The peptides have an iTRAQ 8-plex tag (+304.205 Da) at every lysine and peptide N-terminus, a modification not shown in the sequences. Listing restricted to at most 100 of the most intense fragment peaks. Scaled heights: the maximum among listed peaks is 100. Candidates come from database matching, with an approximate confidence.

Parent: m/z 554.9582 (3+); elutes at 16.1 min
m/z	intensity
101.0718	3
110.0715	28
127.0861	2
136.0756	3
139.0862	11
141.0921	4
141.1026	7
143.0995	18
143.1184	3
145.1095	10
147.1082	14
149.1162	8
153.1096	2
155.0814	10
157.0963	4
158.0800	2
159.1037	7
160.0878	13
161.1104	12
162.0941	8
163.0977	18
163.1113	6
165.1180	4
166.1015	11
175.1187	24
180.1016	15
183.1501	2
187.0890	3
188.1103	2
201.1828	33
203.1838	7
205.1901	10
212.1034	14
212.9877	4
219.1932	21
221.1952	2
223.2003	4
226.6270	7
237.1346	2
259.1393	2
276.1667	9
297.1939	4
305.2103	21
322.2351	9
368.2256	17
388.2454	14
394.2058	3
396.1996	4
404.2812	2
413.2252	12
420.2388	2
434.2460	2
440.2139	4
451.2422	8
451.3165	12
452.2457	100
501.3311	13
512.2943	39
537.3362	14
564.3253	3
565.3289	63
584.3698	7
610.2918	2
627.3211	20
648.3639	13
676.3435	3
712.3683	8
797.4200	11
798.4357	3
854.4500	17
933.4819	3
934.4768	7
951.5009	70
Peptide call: M[Oxidation]LM[Oxidation]PGGIDVHTR
Conf.: 99%
Chemical formula: C63[13C]7H119N20[15N]O21S2 | Theoretical neutral mass: 1661.8536 Da | Precursor neutral mass: 1661.853 Da
Ion assignments: 175.12 = y1 +R, 276.17 = y2 +T, 413.23 = y3 +H, 512.29 = y4 +V, 627.32 = y5 +D, 797.42 = y7 +GI, 854.45 = y8 +G, 951.50 = y9 +P, 452.25 = b1 +M[Oxidation], 565.33 = b2 +L, 712.37 = b3 +M[Oxidation], 259.14 = y2-NH3, 396.20 = y3-NH3, 610.29 = y5-NH3, 933.48 = y9-H2O, 934.48 = y9-NH3, 501.33 = b2-CH4SO, 537.34 = a2, 127.09 = int(PG-CO), 155.08 = int(PG), 212.10 = int(PGG), 237.13 = int(VH), 440.21 = int(PGGID), 110.07 = H immonium, 305.21 = tag ion

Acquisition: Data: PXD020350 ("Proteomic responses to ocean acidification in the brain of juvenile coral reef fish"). The sample material stems from Acanthochromis polyacanthus. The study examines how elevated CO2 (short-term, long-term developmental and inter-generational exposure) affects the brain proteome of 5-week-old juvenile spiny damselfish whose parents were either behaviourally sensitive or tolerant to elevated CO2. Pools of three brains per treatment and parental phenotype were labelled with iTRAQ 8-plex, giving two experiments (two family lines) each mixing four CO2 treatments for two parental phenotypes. Conditions of this sample: material: whole brain; time: juvenile, 5 weeks old; extract: protein, tryptic peptides, SCX fractionated; mixed channels: control and elevated CO2 (short-term, long-term, inter-generational) for sensitive and tolerant parental phenotypes. The proteins were cleaved with trypsin. Spectra were acquired on Q Exactive HF.